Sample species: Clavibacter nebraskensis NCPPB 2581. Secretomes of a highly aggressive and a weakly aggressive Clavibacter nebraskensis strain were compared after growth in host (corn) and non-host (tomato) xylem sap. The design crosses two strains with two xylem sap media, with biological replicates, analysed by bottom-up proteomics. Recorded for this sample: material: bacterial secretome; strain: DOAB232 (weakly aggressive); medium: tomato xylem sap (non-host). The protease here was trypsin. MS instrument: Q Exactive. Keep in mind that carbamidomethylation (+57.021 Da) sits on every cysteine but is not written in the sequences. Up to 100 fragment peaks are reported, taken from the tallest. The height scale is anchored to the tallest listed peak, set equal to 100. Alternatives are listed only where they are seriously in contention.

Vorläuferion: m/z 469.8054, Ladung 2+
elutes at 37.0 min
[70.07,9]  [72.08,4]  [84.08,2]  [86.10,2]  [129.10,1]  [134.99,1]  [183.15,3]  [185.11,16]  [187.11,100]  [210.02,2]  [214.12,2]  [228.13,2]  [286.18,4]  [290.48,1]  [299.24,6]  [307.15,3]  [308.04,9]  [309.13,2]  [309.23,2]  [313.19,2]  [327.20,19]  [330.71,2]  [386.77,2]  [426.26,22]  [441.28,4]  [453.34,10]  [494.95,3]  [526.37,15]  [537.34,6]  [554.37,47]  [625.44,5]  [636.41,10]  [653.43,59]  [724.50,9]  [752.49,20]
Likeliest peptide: KVVNIVVPA
Probability correct: 0.98
Mods: none
Elemental formula: C44H79N11O11
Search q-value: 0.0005
Peak labels: {"P immonium": 70.07, "V immonium": 72.08, "K-NH3 immonium": 84.08, "L/I immonium": 86.10, "y2": 187.11, "int VN": 214.12, "int NI": 228.13, "y3": 286.18, "a3": 299.24, "b3-H2O": 309.23, "int VVN": 313.19, "int VNI": 327.20, "b4": 441.28, "a5": 526.37, "b5-NH3": 537.34, "b5": 554.37, "a6": 625.44, "b6-NH3": 636.41, "b6": 653.43, "a7": 724.50, "b7": 752.49}